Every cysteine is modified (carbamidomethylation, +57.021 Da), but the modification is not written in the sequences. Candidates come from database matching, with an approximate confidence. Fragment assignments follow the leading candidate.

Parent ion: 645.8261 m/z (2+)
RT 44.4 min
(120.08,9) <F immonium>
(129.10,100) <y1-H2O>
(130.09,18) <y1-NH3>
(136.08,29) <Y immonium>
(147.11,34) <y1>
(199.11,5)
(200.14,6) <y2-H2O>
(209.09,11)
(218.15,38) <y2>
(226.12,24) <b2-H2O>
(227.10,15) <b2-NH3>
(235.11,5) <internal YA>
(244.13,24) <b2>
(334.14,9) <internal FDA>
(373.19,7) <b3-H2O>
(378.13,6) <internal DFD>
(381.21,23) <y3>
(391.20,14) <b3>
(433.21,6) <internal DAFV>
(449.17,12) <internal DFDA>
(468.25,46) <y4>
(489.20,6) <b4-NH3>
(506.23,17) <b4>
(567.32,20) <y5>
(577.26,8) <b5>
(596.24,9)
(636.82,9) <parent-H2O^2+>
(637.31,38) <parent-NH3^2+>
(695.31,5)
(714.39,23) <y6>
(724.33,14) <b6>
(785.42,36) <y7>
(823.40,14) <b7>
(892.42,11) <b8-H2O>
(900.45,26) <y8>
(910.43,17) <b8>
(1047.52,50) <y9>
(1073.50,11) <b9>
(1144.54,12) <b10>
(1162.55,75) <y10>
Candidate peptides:
#1 KDFDAFVSYAK (0.99)
Chemical formula: C61H87N13O18 | Error: +6.5 ppm | Intensity explained: 96% | Bonds covered: 10 of 10 | Protein: Interleukin-18 receptor accessory protein (IL18RAP, O95256) | Order not fixed by the main ion series: none

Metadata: The material is from Homo sapiens. The protease used was trypsin. The fragmentation method was HCD.